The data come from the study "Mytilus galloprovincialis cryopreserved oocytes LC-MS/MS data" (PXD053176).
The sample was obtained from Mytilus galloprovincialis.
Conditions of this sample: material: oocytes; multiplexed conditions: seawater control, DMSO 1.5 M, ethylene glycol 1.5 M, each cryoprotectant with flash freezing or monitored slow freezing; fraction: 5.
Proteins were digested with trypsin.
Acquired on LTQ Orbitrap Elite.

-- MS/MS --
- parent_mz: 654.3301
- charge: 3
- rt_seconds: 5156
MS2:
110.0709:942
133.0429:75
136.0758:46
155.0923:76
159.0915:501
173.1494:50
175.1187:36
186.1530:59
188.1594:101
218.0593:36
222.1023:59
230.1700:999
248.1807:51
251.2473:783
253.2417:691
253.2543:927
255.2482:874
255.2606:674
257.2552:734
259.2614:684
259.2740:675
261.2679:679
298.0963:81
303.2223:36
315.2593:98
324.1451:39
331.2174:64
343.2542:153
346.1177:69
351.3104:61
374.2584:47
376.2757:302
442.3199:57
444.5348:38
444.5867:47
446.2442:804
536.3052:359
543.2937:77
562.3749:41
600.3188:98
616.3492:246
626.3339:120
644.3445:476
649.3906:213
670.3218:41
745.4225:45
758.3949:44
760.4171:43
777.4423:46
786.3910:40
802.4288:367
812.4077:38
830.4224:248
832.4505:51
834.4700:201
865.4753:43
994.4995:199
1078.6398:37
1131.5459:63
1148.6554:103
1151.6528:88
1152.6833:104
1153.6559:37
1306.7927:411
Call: (+229.16)-TDPTWHC(+57.02)GQIC(+57.02)K(+229.16) (very high, 99%)
Modified residues: a TMT 6/10/11-plex tag on the N-terminus, carbamidomethylation on C7, carbamidomethylation on C11 and a TMT 6/10/11-plex tag on K12 | Chemical formula: C79[13C]8H135N21[15N]2O24S2 | Bond coverage: 11 of 11 | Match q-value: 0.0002 | Protein: Peptidylamidoglycolate lyase (MGAL_10B033503, A0A8B6BHP4) | Observed mass: 1959.968 Da
Fragment ions: 110.0709 imm H; 133.0429 imm C(cam); 159.0915 imm W; 230.1700 cleaved tag; 303.2223 a1; 331.2174 b1; 346.1177 int(C(+57.02)GQ); 376.2757 y1; 446.2442 b2; 536.3052 y2; 543.2937 b3; 616.3492 a4; 626.3339 b4-H2O; 644.3445 b4; 649.3906 y3; 760.4171 y4-NH3; 777.4423 y4; 802.4288 a5; 812.4077 b5-H2O; 830.4224 b5; 834.4700 y5; 994.4995 y6